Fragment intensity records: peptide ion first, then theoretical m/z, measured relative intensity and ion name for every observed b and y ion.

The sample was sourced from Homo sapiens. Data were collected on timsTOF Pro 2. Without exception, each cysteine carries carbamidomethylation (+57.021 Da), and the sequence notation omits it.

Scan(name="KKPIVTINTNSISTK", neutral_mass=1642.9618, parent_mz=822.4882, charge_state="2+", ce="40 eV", mz_values=[257.1972, 335.1925, 467.3340, 566.4025, 667.4501, 864.4421, 1387.7792], intensity_values=[86, 100, 35, 65, 83, 72, 20], assignment=["b2", "y3", "b4", "b5", "b6", "y8", "y13"])

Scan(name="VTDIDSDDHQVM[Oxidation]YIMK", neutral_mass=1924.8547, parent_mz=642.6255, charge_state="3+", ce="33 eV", mz_values=[201.1234, 278.1533, 316.1503, 391.2374, 533.2646, 554.3007, 590.7781, 648.2916, 691.8076, 701.3361, 749.3210, 800.4045, 805.8631, 824.8616, 861.3472, 863.3766, 913.9004, 928.4631, 1065.5220, 1126.4647, 1180.5490], intensity_values=[70, 34, 39, 52, 77, 45, 74, 39, 44, 42, 70, 26, 46, 79, 33, 100, 64, 32, 51, 31, 26], assignment=["b2", "y2", "b3", "y3", "y8(2+)", "y4", "y9(2+)", "y10(2+)", "y11(2+)", "y5", "y12(2+)", "y6", "y13(2+)", "b14(2+)", "b8", "y14(2+)", "y15(2+)", "y7", "y8", "b10", "y9"])

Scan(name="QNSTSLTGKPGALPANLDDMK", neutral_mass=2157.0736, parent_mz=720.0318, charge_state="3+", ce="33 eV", mz_values=[278.1533, 393.1802, 452.2157, 621.3134, 628.3357, 712.3806, 713.8716, 732.3522, 764.3954, 789.3737, 806.3713, 820.9374, 883.4576, 903.4241, 914.9773, 917.4687, 958.4933, 1015.5148, 1016.5081, 1087.5452, 1241.6195], intensity_values=[70, 60, 75, 100, 74, 50, 82, 52, 51, 17, 40, 78, 58, 64, 77, 51, 50, 83, 5, 39, 57], assignment=["y2", "y3", "y8(2+)", "y12(2+)", "b13(2+)", "b15(2+)", "y14(2+)", "b7", "y15(2+)", "b8", "y7", "y16(2+)", "b18(2+)", "y8", "y18(2+)", "b9", "y19(2+)", "y20(2+)", "y9", "y10", "y12"])

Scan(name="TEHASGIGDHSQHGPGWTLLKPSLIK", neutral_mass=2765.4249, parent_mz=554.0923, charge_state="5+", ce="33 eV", mz_values=[368.1565, 439.1936, 460.3130, 526.2256, 557.3657, 583.2471, 610.7682, 679.2976, 685.4607, 798.5447, 868.3795, 877.8851, 911.6288, 928.4089, 1092.5999, 1220.5291], intensity_values=[81, 49, 58, 60, 100, 44, 81, 56, 4, 40, 12, 42, 27, 41, 31, 30], assignment=["b3", "b4", "y4", "b5", "y5", "b6", "b12(2+)", "b13(2+)", "y6", "y7", "b9", "b17(2+)", "y8", "b18(2+)", "y20(2+)", "b12"])

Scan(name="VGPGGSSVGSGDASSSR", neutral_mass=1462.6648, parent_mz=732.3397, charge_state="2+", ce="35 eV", mz_values=[507.2521, 622.2791, 641.3253, 679.3005, 698.3468, 766.3326, 785.3788, 823.3541, 842.4003, 957.4272, 1096.4866, 1153.5079, 1210.5294], intensity_values=[100, 75, 56, 86, 43, 35, 51, 70, 77, 56, 37, 42, 23], assignment=["y5", "y6", "b8", "y7", "b9", "y8", "b10", "y9", "b11", "b12", "y12", "y13", "y14"])

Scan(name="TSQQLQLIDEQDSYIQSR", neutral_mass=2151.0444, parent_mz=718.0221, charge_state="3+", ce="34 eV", mz_values=[262.1510, 390.2096, 445.2041, 498.7409, 503.2936, 558.2882, 563.2622, 666.3569, 677.3177, 686.3468, 753.3890, 797.8890, 799.4308, 854.4310, 868.4159, 912.5149, 996.4745, 1027.5419, 1156.5845, 1240.5441], intensity_values=[34, 39, 48, 52, 68, 68, 46, 48, 56, 100, 29, 48, 79, 38, 34, 25, 29, 17, 10, 32], assignment=["y2", "y3", "b4", "y8(2+)", "y4", "b5", "y9(2+)", "y5", "y11(2+)", "b6", "y6", "y13(2+)", "b7", "y14(2+)", "y7", "b8", "y8", "b9", "b10", "y10"])

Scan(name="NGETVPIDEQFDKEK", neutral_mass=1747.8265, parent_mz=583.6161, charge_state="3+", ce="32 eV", mz_values=[301.1143, 402.1619, 404.2504, 519.2773, 519.7405, 598.2831, 624.8090, 666.3457, 674.3432, 724.8670, 789.3883, 794.4043, 817.8990, 826.3941, 923.4469, 1038.4739, 1248.6107], intensity_values=[18, 15, 16, 32, 7, 15, 100, 18, 23, 24, 27, 19, 10, 12, 9, 17, 11], assignment=["b3", "b4", "y3", "y4", "y8(2+)", "b6", "y10(2+)", "y5", "y11(2+)", "y12(2+)", "y13(2+)", "y6", "y14(2+)", "b8", "y7", "y8", "y10"])